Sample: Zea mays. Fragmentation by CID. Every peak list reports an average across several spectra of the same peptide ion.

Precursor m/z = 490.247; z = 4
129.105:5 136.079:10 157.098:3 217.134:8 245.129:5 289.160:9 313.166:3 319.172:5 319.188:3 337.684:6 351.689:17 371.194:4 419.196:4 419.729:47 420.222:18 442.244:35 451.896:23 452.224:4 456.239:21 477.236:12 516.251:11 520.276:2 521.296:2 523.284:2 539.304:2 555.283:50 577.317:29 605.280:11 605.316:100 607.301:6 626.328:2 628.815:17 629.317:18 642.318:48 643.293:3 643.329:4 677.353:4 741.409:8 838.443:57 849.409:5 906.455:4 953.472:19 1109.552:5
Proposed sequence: VRDAYPFGVDPVWHGSR
Chance of being right: 0.99
Modified residues: none
Chemical formula: C90H128N26O24
Calculated mass: 1956.9595 Da
Residues whose order the peaks leave open: V1-D3, G15-R17
Identified fragments: 129.105 is internal GV-CO; 136.079 is Imm-Y; 157.098 is internal GV; 245.129 is y2-NH3; 319.172 is y3; 351.689 is b6++; 371.194 is b3; 419.196 is internal FGVD; 419.729 is y7++; 442.244 is b4; 451.896 is y12+++; 452.224 is y12+++ iso1; 456.239 is y4; 477.236 is y8++; 516.251 is internal PFGVD; 520.276 is internal PVWH; 555.283 is y10++; 577.317 is a5; 605.316 is b5; 628.815 is y11++; 629.317 is y11++ iso1; 642.318 is y5; 643.329 is y5 iso1; 677.353 is y12++; 741.409 is y6; 838.443 is y7; 849.409 is b7; 906.455 is b8; 953.472 is y8; 1109.552 is y10